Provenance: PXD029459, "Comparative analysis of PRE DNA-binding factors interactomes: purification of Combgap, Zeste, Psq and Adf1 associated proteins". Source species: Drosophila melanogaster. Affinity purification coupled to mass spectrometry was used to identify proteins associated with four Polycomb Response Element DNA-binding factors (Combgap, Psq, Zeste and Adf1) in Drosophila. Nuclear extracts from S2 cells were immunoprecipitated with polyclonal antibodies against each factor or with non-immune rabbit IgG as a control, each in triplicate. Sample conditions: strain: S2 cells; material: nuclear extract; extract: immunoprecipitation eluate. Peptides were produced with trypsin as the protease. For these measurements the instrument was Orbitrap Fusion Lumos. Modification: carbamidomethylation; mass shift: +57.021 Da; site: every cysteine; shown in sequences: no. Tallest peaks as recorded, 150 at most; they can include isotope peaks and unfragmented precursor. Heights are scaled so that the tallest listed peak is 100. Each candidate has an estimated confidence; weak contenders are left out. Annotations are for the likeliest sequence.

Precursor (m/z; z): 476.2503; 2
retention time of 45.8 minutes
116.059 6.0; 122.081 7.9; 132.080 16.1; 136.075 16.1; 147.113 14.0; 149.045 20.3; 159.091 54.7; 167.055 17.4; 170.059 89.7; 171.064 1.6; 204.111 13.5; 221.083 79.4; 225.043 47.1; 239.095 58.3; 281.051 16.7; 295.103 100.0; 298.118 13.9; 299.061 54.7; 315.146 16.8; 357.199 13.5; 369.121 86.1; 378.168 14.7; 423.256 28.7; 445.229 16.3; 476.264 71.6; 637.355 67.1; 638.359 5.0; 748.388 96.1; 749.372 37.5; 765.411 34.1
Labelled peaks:
mz,ion
147.113,y1
423.256,y3
637.355,y5
765.411,y6
315.146,b2
748.388,y6-NH3
298.118,b2-NH3
378.168,internal VDY
136.075,Y immonium
159.091,W immonium
638.359,y5 M+1
Leading candidate: WQVDYLK [highly likely]
PTMs: none | Molecular formula: C46H66N10O12 | Monoisotopic mass: 950.4862 Da | Error: -0.1 ppm | Share of listed intensity explained: 32%